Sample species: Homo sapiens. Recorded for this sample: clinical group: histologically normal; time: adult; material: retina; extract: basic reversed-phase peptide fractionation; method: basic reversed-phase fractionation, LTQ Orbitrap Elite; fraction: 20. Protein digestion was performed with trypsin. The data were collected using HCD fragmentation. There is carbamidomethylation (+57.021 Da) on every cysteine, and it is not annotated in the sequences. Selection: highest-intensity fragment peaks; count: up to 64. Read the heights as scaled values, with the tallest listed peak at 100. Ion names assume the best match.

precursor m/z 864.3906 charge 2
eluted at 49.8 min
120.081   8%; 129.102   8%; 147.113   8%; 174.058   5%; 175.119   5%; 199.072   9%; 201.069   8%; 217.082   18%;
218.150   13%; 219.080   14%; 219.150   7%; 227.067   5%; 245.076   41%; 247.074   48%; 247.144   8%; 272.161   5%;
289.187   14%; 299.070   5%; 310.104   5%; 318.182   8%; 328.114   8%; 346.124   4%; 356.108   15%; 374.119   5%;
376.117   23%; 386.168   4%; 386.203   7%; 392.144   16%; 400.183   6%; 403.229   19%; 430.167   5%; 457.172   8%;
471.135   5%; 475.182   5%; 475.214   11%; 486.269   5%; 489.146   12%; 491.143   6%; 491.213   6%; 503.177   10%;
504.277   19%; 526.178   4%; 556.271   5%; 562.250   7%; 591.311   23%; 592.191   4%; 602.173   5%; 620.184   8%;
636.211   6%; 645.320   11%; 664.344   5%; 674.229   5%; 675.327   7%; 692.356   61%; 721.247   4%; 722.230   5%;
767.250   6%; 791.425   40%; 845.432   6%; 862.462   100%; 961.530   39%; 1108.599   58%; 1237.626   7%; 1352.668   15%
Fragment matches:
147.113	y1 +K
218.150	y2 +A
289.187	y3 +A
403.229	y4 +N
504.277	y5 +T
591.311	y6 +S
692.356	y7 +T
791.425	y8 +V
862.462	y9 +A
961.530	y10 +V
1108.599	y11 +F
1352.668	y13 +N[+0.9840]E
247.074	b2 +MD
376.117	b3 +E
491.143	b4 +N[+0.9840]
620.184	b5 +E
767.250	b6 +F
129.102	y1-18
272.161	y3-17
386.203	y4-17
486.269	y5-18
675.327	y7-17
845.432	y9-17
602.173	b5-18
219.080	a2
592.191	a5
217.082	int(DE-28)
219.150	int(FV-28)
227.067	int(DE-18)
245.076	int(DE)
247.144	int(FV)
318.182	int(FVA)
356.108	int(EN[+0.9840]E-18)
374.119	int(EN[+0.9840]E)
392.144	int(N[+0.9840]EF)
489.146	int(DEN[+0.9840]E)
491.213	int(N[+0.9840]EFV)
120.081	imm. F
Putative peptide: MDEN[+0.9840]EFVAVTSTNAAK
Probability correct: 99%
Modifications: deamidation on N4
Formula: C72H114N18O29S
Monoisotopic mass: 1726.7720 Da
Error: -3.1 ppm
Explained intensity: 81%
From protein: Dihydropyrimidinase-related protein 4 (DPYSL4, O14531)
Residues: 375-390
Taxon: Homo sapiens
Neutral mass: 1726.767 Da
Stretches of unproven order: M1-D2